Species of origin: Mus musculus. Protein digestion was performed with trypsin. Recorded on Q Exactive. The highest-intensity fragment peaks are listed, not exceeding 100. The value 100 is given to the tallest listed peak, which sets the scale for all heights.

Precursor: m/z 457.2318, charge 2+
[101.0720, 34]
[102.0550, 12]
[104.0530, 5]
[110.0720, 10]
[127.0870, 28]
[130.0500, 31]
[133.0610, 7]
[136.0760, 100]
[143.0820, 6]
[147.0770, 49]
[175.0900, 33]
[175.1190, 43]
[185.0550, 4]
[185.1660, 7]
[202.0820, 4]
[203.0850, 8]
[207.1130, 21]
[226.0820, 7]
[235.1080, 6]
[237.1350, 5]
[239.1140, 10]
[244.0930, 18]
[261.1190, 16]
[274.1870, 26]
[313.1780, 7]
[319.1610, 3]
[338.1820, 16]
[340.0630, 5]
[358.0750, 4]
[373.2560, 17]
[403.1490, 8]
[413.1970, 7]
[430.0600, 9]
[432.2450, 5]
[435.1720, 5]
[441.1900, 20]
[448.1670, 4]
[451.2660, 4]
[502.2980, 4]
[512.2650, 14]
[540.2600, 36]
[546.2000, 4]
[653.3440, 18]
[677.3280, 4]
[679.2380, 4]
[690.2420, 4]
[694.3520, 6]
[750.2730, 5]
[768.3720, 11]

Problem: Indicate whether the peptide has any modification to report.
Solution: No.

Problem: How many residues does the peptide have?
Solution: Peptide length = 8 residues.

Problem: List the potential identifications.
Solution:
* AMTHVINQ (prob. 0.98)

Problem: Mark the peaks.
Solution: {"101.0720": "immonium Q", "104.0530": "immonium M", "110.0720": "immonium H", "130.0500": "y1-NH3", "147.0770": "y1", "175.0900": "a2", "203.0850": "b2", "244.0930": "y2-NH3", "261.1190": "y2", "338.1820": "int(THV)", "413.1970": "y7-NH3++", "441.1900": "b4", "451.2660": "int(THVI)", "512.2650": "a5", "540.2600": "b5", "653.3440": "b6", "694.3520": "y6-NH3"}

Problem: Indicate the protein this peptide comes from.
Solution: Voltage-gated potassium channel subunit beta-1 (Kcnab1, P63143), residues 206 to 213; number of other genes with the same peptide: 1.

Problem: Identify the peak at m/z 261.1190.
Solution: m/z 261.1190: y2, the last 2 residues (NQ), charge 1+.

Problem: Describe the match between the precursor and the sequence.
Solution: The theoretical value, m/z 457.2316, yields a relative error of +0.3 ppm.